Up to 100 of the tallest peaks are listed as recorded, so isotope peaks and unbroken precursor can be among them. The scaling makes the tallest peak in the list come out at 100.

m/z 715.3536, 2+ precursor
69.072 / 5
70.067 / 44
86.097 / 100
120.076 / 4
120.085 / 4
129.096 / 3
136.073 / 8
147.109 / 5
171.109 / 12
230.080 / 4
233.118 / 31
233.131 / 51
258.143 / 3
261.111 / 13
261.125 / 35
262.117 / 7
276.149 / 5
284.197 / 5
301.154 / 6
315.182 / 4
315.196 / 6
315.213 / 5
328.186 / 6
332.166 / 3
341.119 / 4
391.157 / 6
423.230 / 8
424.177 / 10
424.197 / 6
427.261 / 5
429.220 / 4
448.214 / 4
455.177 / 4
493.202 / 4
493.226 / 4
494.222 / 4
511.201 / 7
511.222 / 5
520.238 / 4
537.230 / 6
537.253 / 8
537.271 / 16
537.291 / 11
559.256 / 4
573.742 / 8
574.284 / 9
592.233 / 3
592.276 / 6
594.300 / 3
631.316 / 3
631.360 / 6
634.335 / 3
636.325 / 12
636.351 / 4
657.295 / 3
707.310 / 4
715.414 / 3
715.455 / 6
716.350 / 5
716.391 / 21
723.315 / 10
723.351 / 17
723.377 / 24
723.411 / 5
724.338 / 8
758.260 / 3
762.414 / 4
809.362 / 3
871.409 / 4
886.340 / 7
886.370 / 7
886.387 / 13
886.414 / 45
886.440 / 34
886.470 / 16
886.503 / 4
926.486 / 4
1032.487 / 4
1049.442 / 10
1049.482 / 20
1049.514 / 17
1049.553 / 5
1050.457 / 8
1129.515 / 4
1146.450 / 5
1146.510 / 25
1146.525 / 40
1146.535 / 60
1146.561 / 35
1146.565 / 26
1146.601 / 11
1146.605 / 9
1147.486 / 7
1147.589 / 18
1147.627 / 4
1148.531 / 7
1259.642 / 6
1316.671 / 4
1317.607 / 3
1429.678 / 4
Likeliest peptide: IGIPYYSVNFEK (0.99)
Modified residues: none | Monoisotopic mass: 1428.7289 Da | Intensity explained: 36% | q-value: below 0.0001 | Protein: tRNA-specific 2-thiouridylase MnmA (mnmA, A5VJ48) | Protein's organism: Limosilactobacillus reuteri | Neutral mass: 1428.693 Da
Peaks accounted for: 70.067 is imm. P | 86.097 is imm. L/I | 136.073 is imm. Y | 147.109 is y1 | 171.109 is b2 | 258.143 is y2-H2O | 276.149 is y2 | 284.197 is b3 | 301.154 is int. SVN | 391.157 is int. NFE | 423.230 is y3 | 448.214 is int. SVNF | 511.222 is int. PYYS | 520.238 is y4-NH3 | 537.271 is y4 | 636.325 is y5 | 723.377 is y6 | 724.338 is int. PYYSVN | 886.440 is y7 | 1032.487 is y8-NH3 | 1049.482 is y8 | 1129.515 is y9-NH3 | 1146.535 is y9 | 1259.642 is y10 | 1316.671 is y11

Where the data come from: Sample details: organism: Lactobacillus reuteri; strain: ATCC 23272; material: cell pellet; time: 60 h growth; medium: MRS broth, anaerobic. The proteins underwent trypsin digestion. Measured on TripleTOF 5600.